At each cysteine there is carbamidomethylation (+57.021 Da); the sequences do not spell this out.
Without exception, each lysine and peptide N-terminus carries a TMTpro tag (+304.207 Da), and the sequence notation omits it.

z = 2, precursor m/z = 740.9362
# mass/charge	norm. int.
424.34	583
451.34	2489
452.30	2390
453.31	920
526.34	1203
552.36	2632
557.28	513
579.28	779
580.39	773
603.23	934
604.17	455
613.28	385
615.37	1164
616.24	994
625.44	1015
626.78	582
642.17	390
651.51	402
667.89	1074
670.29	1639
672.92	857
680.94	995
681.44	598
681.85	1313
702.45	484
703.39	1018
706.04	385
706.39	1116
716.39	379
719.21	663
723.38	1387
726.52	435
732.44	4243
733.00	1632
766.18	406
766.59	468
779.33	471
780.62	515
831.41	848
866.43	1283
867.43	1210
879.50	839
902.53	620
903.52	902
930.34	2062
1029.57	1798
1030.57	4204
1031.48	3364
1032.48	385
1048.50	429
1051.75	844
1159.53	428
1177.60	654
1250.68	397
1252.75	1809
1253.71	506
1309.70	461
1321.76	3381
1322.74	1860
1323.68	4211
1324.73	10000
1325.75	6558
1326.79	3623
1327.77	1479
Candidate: FYSSLQK
ID confidence: 0.99
Modified residues: only the fixed ones
Formula: C57[13C]14H111N11[15N]4O18
Intensity explained: 22%
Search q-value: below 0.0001
Protein's organism: Streptomyces formicae
Measured neutral mass: 1479.858 Da
Interpreted peaks: {"424.34": "a1", "451.34": "y1", "452.30": "b1", "453.31": "b1+i", "579.28": "y2", "615.37": "b2", "702.45": "b3", "866.43": "y5", "902.53": "b5", "1029.57": "y6", "1030.57": "b6", "1031.48": "b6+i"}

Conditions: The sample was taken from Streptomyces formicae. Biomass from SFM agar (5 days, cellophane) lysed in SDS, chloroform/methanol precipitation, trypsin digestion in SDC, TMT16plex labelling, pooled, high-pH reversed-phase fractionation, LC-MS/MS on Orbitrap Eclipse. Experimental condition: material: whole-cell biomass; medium: SFM agar; time: 5 days growth. The peptides come from proteins digested with trypsin. How were the spectra acquired? On Orbitrap Eclipse, using CID. Low-resolution MS/MS; allow 0.5 m/z on fragment masses.